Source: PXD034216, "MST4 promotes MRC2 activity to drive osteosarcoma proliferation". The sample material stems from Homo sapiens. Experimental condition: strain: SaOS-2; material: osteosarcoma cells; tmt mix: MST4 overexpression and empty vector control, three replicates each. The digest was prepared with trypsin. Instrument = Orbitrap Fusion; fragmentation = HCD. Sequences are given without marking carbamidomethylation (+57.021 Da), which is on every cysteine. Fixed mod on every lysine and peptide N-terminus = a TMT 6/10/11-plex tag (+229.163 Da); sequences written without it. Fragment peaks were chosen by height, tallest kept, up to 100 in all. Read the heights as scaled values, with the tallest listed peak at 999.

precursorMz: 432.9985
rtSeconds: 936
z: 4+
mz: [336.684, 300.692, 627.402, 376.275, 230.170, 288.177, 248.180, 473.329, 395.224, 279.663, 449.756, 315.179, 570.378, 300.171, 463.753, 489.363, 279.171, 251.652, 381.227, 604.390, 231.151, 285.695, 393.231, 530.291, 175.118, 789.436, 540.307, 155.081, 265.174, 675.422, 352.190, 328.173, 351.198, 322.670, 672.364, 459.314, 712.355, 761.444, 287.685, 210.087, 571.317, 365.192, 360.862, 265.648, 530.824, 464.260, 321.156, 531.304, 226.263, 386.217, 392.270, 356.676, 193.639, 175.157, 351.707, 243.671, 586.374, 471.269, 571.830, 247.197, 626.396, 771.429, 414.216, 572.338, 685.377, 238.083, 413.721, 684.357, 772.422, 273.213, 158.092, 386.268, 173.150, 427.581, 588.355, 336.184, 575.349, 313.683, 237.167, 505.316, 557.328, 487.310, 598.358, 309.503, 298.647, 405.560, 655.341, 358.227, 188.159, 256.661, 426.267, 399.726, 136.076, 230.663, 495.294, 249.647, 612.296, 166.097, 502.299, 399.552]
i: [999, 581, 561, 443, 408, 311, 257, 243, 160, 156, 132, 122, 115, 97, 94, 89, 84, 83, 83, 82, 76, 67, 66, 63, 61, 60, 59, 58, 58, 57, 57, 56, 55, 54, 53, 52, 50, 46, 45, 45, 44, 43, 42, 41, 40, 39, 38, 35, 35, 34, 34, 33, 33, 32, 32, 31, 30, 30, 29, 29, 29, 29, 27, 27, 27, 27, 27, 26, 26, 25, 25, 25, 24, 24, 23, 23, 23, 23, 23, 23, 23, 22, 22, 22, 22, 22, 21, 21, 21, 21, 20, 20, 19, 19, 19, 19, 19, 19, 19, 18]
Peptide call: RSASASHQADIK - 0.99
PTMs: only the fixed ones
Theoretical neutral mass: 1727.9684 Da
Error: -2.0 ppm
Matched intensity: 36%
Backbone bonds with an ion: 8 of 11
Source protein: Delta(14)-sterol reductase LBR (LBR, Q14739)
Residues: 96-107
Organism: Homo sapiens
Neutral mass: 1727.965 Da
Matched peaks: 193.639 -> b1^2 | 230.170 -> cleaved tag | 309.503 -> b7^3 | 336.684 -> y11^4 | 351.707 -> b5^2 | 352.190 -> b8^3 | 376.275 -> y1 | 386.217 -> b6-H2O^2 | 386.268 -> b1 | 395.224 -> b6^2 | 414.216 -> b10^3 | 463.753 -> b7^2 | 489.363 -> y2 | 586.374 -> y3-H2O | 604.390 -> y3 | 612.296 -> b10-NH3^2 | 672.364 -> y11^2 | 675.422 -> y4 | 685.377 -> b5-NH3 | 761.444 -> a6 | 771.429 -> b6-H2O | 772.422 -> b6-NH3 | 789.436 -> b6